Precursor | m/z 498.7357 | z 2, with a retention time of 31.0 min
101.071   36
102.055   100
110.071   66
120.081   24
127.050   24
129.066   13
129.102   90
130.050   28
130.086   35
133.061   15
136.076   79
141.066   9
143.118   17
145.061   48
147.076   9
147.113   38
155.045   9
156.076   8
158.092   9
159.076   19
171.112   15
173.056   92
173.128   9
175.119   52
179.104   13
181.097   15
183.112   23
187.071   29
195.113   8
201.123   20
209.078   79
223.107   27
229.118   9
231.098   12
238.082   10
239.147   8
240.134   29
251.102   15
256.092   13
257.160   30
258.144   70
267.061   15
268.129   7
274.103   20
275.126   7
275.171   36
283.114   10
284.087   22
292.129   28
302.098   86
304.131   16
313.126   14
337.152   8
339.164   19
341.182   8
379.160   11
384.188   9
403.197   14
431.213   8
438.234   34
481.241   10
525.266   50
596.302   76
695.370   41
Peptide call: DGEVASYQK
Confidence: very high
Next best: none found
Modifications: none
Elemental formula: C42H65N11O17
Monoisotopic mass: 995.4560 Da
Error: +0.9 ppm
Matched intensity: 66%
Backbone bonds with an ion: 7 of 8
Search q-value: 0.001
Order not fixed by the main ion series: D1-G2
Matched peaks: 147.113 = y1; 275.171 = y2; 438.234 = y3; 525.266 = y4; 596.302 = y5; 695.370 = y6; 173.056 = b2; 302.098 = b3; 129.102 = y1-H2O; 130.086 = y1-NH3; 257.160 = y2-H2O; 258.144 = y2-NH3; 155.045 = b2-H2O; 284.087 = b3-H2O; 145.061 = a2; 274.103 = a3; 141.066 = int. AS-H2O; 143.118 = int. VA-CO; 159.076 = int. AS; 171.112 = int. VA; 187.071 = int. GE; 201.123 = int. EV-CO; 223.107 = int. SY-CO; 229.118 = int. EV; 251.102 = int. SY; 292.129 = int. YQ; 379.160 = int. SYQ; 101.071 = immonium Q; 102.055 = immonium E; 136.076 = immonium Y

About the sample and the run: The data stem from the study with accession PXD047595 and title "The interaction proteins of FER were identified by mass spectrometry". Taxonomy: Arabidopsis thaliana. The sample: genotype: FER-GFP transgenic; treatment: FER-GFP pull-down. For digestion, trypsin was used. Instrument: Q Exactive Plus; fragmentation: HCD.